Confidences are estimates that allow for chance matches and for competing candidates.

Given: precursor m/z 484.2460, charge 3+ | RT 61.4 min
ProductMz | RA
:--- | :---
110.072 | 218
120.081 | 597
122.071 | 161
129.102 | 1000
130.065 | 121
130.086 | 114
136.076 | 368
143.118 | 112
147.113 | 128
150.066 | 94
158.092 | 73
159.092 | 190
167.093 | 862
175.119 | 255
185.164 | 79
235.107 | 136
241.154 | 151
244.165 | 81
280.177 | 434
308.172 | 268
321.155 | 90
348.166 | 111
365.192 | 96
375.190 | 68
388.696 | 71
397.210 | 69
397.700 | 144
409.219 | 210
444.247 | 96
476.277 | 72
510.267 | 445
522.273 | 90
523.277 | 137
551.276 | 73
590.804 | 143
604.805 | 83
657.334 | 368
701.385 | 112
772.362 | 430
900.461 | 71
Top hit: [Carbamidomethyl]-HIGWKDFTAYR
Est. probability: 45%
Close rivals: H[Carbamidomethyl]IGWKDFTAYR - 25%
The peaks do not settle the modification site.
Measured neutral mass: 1449.716 Da
Explained peaks, assuming the first:
| m/z | ion |
|---|---|
| 175.119 | y1 |
| 409.219 | y3 |
| 510.267 | y4 |
| 657.334 | y5 |
| 772.362 | y6 |
| 900.461 | y7 |
| 308.172 | b2 |
| 365.192 | b3 |
| 551.276 | b4 |
| 397.700 | b6++ |
| 158.092 | y1-NH3 |
| 321.155 | y2-NH3 |
| 388.696 | b6-H2O++ |
| 167.093 | a1 |
| 280.177 | a2 |
| 523.277 | a4 |
| 235.107 | internal-AY |
| 110.072 | H immonium |
| 120.081 | F immonium |
| 136.076 | Y immonium |
| 159.092 | W immonium |

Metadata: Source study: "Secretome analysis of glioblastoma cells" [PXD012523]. Organism of origin: Homo sapiens. Conditioned medium filtered and concentrated (10 kDa), ethanol-precipitated, trypsin in-solution digest, SPE desalting; 1 µg peptide on nano-RSLC C18 50 cm, 180 min gradient, Q Exactive Plus, DDA top15 HCD. Cleavage enzyme: trypsin. Precursors were fragmented using HCD.